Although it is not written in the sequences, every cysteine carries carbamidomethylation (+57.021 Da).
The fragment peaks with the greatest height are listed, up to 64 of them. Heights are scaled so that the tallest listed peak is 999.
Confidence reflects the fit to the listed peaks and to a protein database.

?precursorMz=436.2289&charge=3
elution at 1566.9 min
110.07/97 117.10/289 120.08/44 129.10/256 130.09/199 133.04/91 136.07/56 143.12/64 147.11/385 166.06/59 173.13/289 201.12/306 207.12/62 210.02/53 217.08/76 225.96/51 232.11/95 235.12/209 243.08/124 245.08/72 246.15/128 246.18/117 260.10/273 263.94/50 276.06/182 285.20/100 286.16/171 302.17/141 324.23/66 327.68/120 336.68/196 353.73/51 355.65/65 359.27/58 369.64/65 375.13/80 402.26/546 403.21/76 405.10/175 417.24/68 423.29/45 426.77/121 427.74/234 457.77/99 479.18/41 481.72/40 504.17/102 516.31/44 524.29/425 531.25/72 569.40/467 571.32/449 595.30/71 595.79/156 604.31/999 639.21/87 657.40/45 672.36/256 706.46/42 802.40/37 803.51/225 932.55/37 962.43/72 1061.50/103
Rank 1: VCDEPHPLLVK (confidence 0.99)
Mods: only the fixed ones | Chemical formula: C58H95N15O17S | Monoisotopic mass: 1305.6751 Da | Bonds covered: 9 of 10 | Protein: Replication factor C subunit 2 (RFC2, P35250) | Residues: 254-264 | Protein's organism: Homo sapiens | Measured neutral mass: 1305.665 Da
Peak annotations:
110.07/97(imm(H)) 117.10/289(none) 120.08/44(none) 129.10/256(y1-H2O) 130.09/199(y1-NH3) 133.04/91(imm(C(cam))) 136.07/56(none) 143.12/64(none) 147.11/385(y1) 166.06/59(none) 173.13/289(none) 201.12/306(none) 207.12/62(int. PH-CO) 210.02/53(none) 217.08/76(int. DE-CO) 225.96/51(none) 232.11/95(a2) 235.12/209(int. PH) 243.08/124(none) 245.08/72(int. DE) 246.15/128(none) 246.18/117(y2) 260.10/273(b2) 263.94/50(none) 276.06/182(int. CD) 285.20/100(y5^2) 286.16/171(none) 302.17/141(none) 324.23/66(int. PLL) 327.68/120(none) 336.68/196(none) 353.73/51(y6^2) 355.65/65(none) 359.27/58(y3) 369.64/65(b6^2) 375.13/80(b3) 402.26/546(y7^2) 403.21/76(y10^3) 405.10/175(int. CDE) 417.24/68(none) 423.29/45(int. PLLV) 426.77/121(none) 427.74/234(none) 457.77/99(y8-H2O^2) 479.18/41(int. DEPH) 481.72/40(none) 504.17/102(b4) 516.31/44(none) 524.29/425(y9^2) 531.25/72(b9^2) 569.40/467(y5) 571.32/449(none) 595.30/71(y10-H2O^2) 595.79/156(y10-NH3^2) 604.31/999(y10^2) 639.21/87(none) 657.40/45(int. PHPLLV) 672.36/256(none) 706.46/42(y6) 802.40/37(none) 803.51/225(y7) 932.55/37(y8) 962.43/72(none) 1061.50/103(b9)

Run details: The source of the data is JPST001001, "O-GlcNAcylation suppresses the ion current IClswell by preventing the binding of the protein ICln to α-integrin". The sample material stems from Homo sapiens. For digestion, trypsin was used. The experiment used Q Exactive as its mass spectrometer.